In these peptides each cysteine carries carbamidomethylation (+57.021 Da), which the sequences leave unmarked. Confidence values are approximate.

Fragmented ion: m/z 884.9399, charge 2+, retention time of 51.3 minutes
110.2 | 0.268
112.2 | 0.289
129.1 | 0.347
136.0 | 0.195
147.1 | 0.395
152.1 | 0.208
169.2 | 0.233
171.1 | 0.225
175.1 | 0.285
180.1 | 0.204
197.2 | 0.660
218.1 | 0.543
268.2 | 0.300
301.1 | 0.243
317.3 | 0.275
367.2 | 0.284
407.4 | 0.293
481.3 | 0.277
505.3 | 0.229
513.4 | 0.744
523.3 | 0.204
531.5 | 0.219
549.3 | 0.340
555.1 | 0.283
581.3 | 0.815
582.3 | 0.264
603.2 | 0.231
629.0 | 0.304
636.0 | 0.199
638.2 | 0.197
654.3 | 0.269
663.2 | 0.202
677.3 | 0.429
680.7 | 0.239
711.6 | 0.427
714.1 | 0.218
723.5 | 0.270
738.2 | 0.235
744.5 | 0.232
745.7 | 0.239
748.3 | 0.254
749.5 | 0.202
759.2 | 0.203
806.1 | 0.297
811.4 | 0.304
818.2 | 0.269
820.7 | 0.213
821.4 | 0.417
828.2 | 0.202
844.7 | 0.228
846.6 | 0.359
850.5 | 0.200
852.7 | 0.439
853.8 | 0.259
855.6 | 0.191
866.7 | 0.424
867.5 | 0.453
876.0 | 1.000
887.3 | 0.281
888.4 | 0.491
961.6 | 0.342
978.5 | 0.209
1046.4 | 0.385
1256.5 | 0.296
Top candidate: ERDEENDGTPLPVVAK
Estimated confidence: 0.99
Formula: C74H121N21O29
Calculated monoisotopic mass: 1767.8639 Da
Intensity explained: 29%
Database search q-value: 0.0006
Neutral mass: 1767.865 Da
Residues whose order the peaks leave open: E1-D7, G8-T9, P10-L11
Assignments:
129.1 y1-H2O
147.1 y1
218.1 y2
268.2 b2-H2O
317.3 y3
513.4 y5
629.0 b11^2
677.3 b12^2
723.5 y7
876.0 p-H2O^2
888.4 b7
1046.4 b9
1256.5 b11

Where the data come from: Sample: Salmonella phage SPN3US. Conditions of this sample: material: cells; medium: M9CA medium with glucose. Digestion: trypsin. Measurements were performed with Orbitrap Fusion Lumos as the instrument. Fragment m/z values are accurate only to about 0.5.